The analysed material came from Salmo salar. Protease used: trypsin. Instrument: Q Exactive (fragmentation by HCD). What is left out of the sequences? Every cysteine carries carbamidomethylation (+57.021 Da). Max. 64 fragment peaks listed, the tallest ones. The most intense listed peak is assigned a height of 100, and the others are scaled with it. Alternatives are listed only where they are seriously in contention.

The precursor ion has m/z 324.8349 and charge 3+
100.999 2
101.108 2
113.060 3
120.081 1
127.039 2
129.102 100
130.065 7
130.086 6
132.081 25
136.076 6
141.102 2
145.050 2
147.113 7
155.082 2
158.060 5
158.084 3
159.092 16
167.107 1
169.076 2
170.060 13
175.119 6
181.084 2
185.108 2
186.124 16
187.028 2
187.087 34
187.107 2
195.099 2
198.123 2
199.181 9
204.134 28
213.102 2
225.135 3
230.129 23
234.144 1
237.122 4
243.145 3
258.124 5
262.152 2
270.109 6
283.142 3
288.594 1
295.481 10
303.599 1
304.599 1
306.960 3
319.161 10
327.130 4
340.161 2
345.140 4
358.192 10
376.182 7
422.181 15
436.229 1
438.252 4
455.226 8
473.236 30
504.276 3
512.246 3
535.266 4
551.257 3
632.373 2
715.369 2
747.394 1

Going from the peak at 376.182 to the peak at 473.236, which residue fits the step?
The interval measures 97.054 and matches proline (P), residue mass 97.053.

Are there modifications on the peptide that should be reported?
Yes, the peptide is modified: deamidation on N8.

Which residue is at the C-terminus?
Lysine (K)

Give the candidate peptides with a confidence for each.
AWGGKPGN[+0.9840]GK
ID confidence: very high
Other candidates: -

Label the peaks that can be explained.
y1-H2O = 129.102 | y5 = 473.236 | y2 = 204.134 | a2 = 230.129 | imm(W) = 159.092 | y2-H2O = 186.124 | y8 2+ = 358.192 | y3 = 319.161 | y1 = 147.113 | y4 = 376.182 | int(PGN[+0.9840]) = 270.109 | y1-NH3 = 130.086 | b2 = 258.124 | int(PGN[+0.9840]G) = 327.130 | y5 2+ = 237.122 | int(GGK) = 243.145 | y2-NH3 = 187.107 | imm(K) = 101.108 | y8 = 715.369

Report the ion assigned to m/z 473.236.
Assignment for m/z 473.236: y5, i.e. the last 5 residues (PGNGK), charge 1+.

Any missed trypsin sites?
None.

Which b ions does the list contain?
b2.